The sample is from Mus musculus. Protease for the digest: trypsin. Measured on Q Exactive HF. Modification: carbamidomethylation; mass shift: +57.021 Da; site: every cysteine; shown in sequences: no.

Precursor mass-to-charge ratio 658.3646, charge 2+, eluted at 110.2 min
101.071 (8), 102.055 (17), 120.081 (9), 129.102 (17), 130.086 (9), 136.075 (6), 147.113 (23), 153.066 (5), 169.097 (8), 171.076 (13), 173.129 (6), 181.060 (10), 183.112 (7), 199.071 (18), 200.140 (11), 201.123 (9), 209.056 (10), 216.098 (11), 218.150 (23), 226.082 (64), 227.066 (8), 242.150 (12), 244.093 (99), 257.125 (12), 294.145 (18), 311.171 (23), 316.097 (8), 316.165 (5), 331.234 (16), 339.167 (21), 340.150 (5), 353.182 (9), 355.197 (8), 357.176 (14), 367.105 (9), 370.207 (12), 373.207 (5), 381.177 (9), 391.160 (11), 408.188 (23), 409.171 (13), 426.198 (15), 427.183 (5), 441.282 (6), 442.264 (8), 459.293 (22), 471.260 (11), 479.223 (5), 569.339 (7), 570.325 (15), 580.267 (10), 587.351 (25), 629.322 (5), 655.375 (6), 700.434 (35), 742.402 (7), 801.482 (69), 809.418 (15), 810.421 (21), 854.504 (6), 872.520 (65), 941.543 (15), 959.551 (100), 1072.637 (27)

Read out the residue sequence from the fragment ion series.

At charge 2+, a precursor m/z of 658.3646 gives a neutral mass of 1314.715 Da.

y series, reading in from the C-terminus, initial value water plus a proton (19.018):
y1 147.113: +128.095 = K
y2 218.150: +71.037 = A
y3 331.234: +113.084 = L/I
y4 459.293: +128.059 = Q
y5 587.351: +128.058 = Q
y6 700.434: +113.083 = L/I
y7 801.482: +101.048 = T
y8 872.520: +71.038 = A
y9 959.551: +87.031 = S
y10 1072.637: +113.086 = L/I
Between the last y ion and the whole peptide (MH+): 243.08 = a gap that could be D + Q, or E + N, or G + W

b series (read from the N-terminus; start 1.007, a proton):
b2 244.093: +243.086 = a gap that could be D + Q, or E + N, or G + W
b3 357.176: +113.083 = L/I

These steps get as far as (243.086 Da)LSATLQQLAK, leaving the gaps open. I and L are not distinguished.

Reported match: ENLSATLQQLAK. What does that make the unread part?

EN weighs 243.086, for the gap of 243.086.
Peptide mass: 1314.714 Da (calculated).

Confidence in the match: 99%
Annotated peaks:
101.071: imm. Q
102.055: a1
129.102: y1-18
130.086: y1-17
147.113: y1
200.140: y2-18
201.123: y2-17
216.098: a2
218.150: y2
226.082: b2-18
227.066: b2-17
242.150: internal LQ
244.093: b2
257.125: internal QQ
331.234: y3
339.167: b3-18
340.150: b3-17
357.176: b3
370.207: internal LQQ
373.207: internal LSAT
426.198: b4-18
427.183: b4-17
441.282: y4-18
442.264: y4-17
459.293: y4
570.325: y5-17
587.351: y5
700.434: y6
801.482: y7
854.504: y8-18
872.520: y8
941.543: y9-18
959.551: y9
1072.637: y10